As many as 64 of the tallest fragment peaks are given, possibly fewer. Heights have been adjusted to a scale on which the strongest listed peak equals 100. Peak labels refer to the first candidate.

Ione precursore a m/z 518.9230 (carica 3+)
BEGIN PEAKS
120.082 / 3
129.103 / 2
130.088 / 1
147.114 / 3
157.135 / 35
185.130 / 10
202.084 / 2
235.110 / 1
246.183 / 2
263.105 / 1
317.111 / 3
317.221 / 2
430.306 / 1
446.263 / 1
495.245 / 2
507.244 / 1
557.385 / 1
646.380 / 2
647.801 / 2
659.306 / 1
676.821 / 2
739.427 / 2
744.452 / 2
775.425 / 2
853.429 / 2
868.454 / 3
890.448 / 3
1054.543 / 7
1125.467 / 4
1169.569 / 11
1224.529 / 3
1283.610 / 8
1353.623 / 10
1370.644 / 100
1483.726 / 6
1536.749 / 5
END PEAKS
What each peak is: 147.114 is y1 +K, 246.183 is y2 +V, 317.221 is y3 +A, 430.306 is y4 +L, 868.454 is y7 +EDH(+57.02), 1054.543 is y8 +W, 1169.569 is y9 +D, 1283.610 is y10 +N, 1370.644 is y11 +S, 1483.726 is y12 +I, 495.245 is y12+++, 185.130 is b2 +AI, 1125.467 is b9, 129.103 is y1-H2O, 130.088 is y1-NH3, 1353.623 is y11-NH3, 676.821 is y11-H2O++, 157.135 is a2, 202.084 is internal SN, 317.111 is internal SND
Potential peptides:
#1 AISNDWEDH(+57.02)LAVK (50%)
#2 AISNDWED(+57.02)HLAVK (20%)
#3 something unlisted (30%)
The peaks do not settle the modification site.

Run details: The biological material was derived from Diplonema papillatum. Nitrogen cavitation lysis, sucrose gradient separation of cytosol and mitochondria; urea lysis, reduction, alkylation, trypsin digestion, C18 microtip cleanup; nanoLC C18 2 h gradient, Orbitrap Elite DDA Top15 HCD, label-free. The sample: strain: ATCC 50162; material: cells; medium: ocean salt medium with 1% horse serum and 0.04% yeast extract; time: late exponential phase. Digestion enzyme: trypsin. Measurements were performed with LTQ Orbitrap Elite as the instrument. The peak lists were processed by MaxQuant, which moves fragments of known charge to their 1+ m/z.